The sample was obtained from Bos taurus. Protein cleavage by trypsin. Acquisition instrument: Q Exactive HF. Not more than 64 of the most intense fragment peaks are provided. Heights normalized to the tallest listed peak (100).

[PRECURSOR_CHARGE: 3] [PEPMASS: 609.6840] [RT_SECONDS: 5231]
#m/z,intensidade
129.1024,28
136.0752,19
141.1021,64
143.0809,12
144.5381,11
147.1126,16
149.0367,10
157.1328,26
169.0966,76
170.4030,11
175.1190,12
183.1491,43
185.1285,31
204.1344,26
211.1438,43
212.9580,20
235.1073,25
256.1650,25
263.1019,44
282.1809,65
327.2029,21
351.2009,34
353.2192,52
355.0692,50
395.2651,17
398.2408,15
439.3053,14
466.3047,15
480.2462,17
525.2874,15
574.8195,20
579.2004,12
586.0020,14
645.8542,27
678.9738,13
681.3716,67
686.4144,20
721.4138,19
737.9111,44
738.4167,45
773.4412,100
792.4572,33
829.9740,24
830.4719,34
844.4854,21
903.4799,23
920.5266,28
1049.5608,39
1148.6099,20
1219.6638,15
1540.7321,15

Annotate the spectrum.
y1 147.1126; y2 204.1344; y3 351.2009; y4 480.2462; y6 721.4138; y7 792.4572; y8 920.5266; y9 1049.5608; y9 2+ 525.2874; y10 1148.6099; y10 2+ 574.8195; y11 1219.6638; y12 2+ 645.8542; y13 2+ 681.3716; y14 2+ 737.9111; y15 2+ 773.4412; y16 2+ 829.9740; y17 3+ 586.0020; b2 169.0966; b3 282.1809; b4 353.2192; b5 466.3047; y1-H2O 129.1024; y8-NH3 903.4799; a2 141.1021; int. AA 143.0809; int. LA-CO 157.1328; int. PL-CO 183.1491; int. LA 185.1285; int. PL 211.1438; int. AIA 256.1650; int. AIAA 327.2029; int. PLAI 395.2651; y14 2+ iso1 738.4167; y16 2+ iso1 830.4719

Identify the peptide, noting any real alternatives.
{"APLAIAAAVEQALKEFGK": "99%"}